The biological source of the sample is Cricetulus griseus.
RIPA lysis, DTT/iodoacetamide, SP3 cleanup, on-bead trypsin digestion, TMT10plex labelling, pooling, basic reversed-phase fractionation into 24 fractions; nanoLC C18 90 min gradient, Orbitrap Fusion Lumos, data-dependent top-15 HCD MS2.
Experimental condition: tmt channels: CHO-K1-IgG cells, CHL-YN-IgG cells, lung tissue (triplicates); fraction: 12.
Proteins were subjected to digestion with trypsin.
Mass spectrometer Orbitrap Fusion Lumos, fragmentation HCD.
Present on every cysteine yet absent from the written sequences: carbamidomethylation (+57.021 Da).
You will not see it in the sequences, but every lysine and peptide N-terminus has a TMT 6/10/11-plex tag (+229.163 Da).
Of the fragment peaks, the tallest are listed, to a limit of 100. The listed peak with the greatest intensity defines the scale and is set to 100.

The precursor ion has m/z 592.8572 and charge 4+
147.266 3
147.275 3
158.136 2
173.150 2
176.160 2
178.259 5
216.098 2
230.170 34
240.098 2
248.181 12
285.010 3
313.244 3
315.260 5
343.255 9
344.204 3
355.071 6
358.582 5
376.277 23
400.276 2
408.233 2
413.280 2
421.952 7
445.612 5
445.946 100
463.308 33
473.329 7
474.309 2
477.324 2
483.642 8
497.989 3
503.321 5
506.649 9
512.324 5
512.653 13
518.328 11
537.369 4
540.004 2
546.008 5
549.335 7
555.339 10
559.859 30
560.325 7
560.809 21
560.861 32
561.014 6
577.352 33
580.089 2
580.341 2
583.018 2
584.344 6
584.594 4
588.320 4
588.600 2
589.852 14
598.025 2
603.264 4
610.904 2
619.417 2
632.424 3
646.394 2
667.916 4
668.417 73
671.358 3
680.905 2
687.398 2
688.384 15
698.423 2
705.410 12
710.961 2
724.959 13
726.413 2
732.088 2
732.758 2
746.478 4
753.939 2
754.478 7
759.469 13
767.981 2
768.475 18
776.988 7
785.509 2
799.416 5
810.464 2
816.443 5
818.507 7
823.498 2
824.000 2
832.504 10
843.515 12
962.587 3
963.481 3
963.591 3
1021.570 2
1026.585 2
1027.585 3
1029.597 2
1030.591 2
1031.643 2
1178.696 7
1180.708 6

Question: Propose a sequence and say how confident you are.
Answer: KKEFDISQQNSK
How sure: firm, 99%

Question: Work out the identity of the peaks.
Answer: y1 376.28, y2 463.31, y3 577.35, y4 705.41, b3++ 537.37, b3+++ 358.58, b4++ 610.90, b5++ 668.42, b5+++ 445.95, b6++ 724.96, b6+++ 483.64, b7++ 768.48, b7+++ 512.65, b8++ 832.50, b8+++ 555.34, b9+++ 598.03, y3-NH3 560.33, y4-H2O 687.40, y4-NH3 688.38, y4-H2O++ 344.20, y5-NH3 816.44, y5-H2O++ 408.23, b7-H2O++ 759.47, b8-H2O++ 823.50, parent-NH3++++ 588.60, SQ internal 216.10, intact tag 230.17, b8-H2O++ iso1 824.00